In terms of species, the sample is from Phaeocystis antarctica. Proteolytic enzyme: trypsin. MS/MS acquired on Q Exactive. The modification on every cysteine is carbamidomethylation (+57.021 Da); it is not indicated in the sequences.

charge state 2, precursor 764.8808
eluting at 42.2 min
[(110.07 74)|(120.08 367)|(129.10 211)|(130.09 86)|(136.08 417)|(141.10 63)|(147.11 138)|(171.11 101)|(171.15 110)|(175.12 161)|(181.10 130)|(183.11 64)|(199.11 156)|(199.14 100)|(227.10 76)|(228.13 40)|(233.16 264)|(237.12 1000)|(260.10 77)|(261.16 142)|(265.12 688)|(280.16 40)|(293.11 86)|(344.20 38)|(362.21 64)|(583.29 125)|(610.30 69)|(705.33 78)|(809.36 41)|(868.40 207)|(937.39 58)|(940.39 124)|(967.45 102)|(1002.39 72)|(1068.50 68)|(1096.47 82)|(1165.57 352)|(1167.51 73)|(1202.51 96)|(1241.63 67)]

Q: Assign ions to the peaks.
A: y1 +K (147.11), y6 (705.33), y7 +Y (868.40), y10 +PTV (1165.57), y10 2+ (583.29), b2 +TY (265.12), y1-H2O (129.10), y1-NH3 (130.09), a2 (237.12), int(PT-CO) (171.11), int(PT-H2O) (181.10), int(PT) (199.11), immonium Y (136.08)

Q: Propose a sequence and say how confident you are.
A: TYVPTVYTEEQAK
Chance of being right: 99%